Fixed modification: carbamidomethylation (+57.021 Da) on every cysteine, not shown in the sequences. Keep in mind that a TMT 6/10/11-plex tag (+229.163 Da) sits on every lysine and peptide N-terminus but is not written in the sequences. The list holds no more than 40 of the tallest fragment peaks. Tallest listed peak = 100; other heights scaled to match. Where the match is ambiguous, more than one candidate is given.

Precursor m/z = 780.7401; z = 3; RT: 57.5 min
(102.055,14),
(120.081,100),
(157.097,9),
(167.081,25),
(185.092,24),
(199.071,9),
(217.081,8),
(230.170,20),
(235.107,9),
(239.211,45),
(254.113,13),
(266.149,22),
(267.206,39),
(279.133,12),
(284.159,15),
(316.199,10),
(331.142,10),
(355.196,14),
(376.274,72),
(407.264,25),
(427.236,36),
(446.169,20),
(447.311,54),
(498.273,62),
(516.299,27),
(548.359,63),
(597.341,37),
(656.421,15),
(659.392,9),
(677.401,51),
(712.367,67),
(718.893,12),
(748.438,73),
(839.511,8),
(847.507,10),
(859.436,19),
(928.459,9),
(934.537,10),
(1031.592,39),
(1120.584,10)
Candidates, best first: unassigned

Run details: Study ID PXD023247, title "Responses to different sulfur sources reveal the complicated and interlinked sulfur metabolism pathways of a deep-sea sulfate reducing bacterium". Sample from Oceanidesulfovibrio marinus. Sample details: run type: fraction series; strain: CS1; material: cells. Proteolysis was carried out with trypsin. Precursors were fragmented using HCD; instrument: Q Exactive Plus.